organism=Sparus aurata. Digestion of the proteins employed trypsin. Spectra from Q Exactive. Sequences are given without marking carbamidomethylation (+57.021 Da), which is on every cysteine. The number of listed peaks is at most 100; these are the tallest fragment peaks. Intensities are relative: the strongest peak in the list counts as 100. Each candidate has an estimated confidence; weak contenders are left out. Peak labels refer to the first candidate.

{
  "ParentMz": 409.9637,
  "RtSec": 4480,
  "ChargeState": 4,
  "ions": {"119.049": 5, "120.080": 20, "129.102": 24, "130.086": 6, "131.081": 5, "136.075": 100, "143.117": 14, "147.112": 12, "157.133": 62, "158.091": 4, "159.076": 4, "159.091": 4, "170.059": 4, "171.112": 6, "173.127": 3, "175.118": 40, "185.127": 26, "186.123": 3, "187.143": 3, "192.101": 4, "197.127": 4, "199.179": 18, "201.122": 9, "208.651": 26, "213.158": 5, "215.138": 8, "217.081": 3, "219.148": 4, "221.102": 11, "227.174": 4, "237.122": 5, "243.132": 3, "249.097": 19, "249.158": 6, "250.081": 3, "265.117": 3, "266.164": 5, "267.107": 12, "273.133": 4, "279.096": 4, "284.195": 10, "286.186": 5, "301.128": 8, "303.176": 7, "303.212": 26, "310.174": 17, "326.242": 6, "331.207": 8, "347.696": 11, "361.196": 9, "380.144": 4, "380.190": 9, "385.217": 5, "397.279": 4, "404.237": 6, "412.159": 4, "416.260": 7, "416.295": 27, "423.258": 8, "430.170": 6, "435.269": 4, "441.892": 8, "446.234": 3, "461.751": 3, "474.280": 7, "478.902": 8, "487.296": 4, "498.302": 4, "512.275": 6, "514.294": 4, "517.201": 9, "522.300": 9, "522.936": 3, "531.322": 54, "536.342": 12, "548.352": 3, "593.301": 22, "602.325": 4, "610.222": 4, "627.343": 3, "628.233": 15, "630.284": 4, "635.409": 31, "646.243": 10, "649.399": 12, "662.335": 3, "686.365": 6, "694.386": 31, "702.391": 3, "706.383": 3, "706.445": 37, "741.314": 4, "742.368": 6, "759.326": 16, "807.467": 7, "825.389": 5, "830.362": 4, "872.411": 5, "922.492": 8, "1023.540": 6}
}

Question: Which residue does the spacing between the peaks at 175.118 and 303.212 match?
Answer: Observed 128.094, residue mass 128.095, matched to lysine (K).

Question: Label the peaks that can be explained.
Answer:
175.118: y1
303.212: y2
416.295: y3
208.651: y3++
531.322: y4
266.164: y4++
694.386: y5
347.696: y5++
807.467: y6
404.237: y6++
922.492: y7
461.751: y7++
1023.540: y8
512.275: y8++
662.335: y10++
441.892: y10+++
185.127: b2
830.362: b7
158.091: y1-NH3
286.186: y2-NH3
514.294: y4-NH3
157.133: a2
215.138: internal LE-CO
217.081: internal TD
237.122: internal YT-CO
243.132: internal LE
249.097: internal EH-H2O
265.117: internal YT
267.107: internal EH
273.133: internal HY-CO
279.096: internal YD
301.128: internal HY
380.144: internal YTD
380.190: internal LEH
412.159: internal EHY-H2O
430.170: internal EHY
517.201: internal HYTD
136.075: imm(Y)

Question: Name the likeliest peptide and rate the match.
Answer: ALEHYTDLYDIKR - 99%
Probable second peptide in the scan: IRDLELALQR [z=3] - y2 303.176, b3 385.217, y3 416.260, y4 487.296, b4 498.302, b5 627.343